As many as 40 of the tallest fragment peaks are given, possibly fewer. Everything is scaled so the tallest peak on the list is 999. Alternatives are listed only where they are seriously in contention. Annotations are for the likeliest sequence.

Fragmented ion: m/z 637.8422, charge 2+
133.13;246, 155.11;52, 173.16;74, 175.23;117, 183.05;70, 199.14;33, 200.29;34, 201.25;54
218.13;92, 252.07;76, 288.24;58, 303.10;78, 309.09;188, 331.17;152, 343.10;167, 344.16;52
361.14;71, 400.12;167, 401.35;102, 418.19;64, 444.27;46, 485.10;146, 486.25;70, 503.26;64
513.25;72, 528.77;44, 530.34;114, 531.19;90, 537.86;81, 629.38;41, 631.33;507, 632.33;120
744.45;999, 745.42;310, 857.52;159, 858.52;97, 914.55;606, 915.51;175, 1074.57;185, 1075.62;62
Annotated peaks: 744.45 is y6 | 914.55 is y8 | 631.33 is y5 | 1074.57 is y9 | 915.51 is y8 M+1 | 343.10 is b3-18 | 400.12 is b4-18 | 857.52 is y7 | 632.33 is y5 M+1 | 175.23 is y1 | 530.34 is y4 | 858.52 is y7 M+1 | 537.86 is y9^2 | 173.16 is a2 | 361.14 is b3 | 183.05 is b2-18 | 503.26 is a5 | 418.19 is b4 | 1075.62 is y9 M+1 | 288.24 is y2 | 201.25 is b2 | 528.77 is y9-18^2
Best match: EAC[Carbamidomethyl]GIITELIR (confidence 99%)
Elemental formula: C54H95N15O18S
Theoretical neutral mass: 1273.6700 Da
Cleavages seen: 8 of 10
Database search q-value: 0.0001
Protein: RuvB-like 1 (ruvbl1, Q8AWW7)
Protein positions: 47-57
Measured neutral mass: 1273.670 Da
Stretches of unproven order: E1-A2, E8-L9

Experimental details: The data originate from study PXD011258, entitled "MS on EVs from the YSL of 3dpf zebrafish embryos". Biological source: Danio rerio. Sample conditions: material: extracellular vesicles. The peptides result from digestion with trypsin. Measured on LTQ Orbitrap (HCD). Fragment tolerance: 0.5 m/z.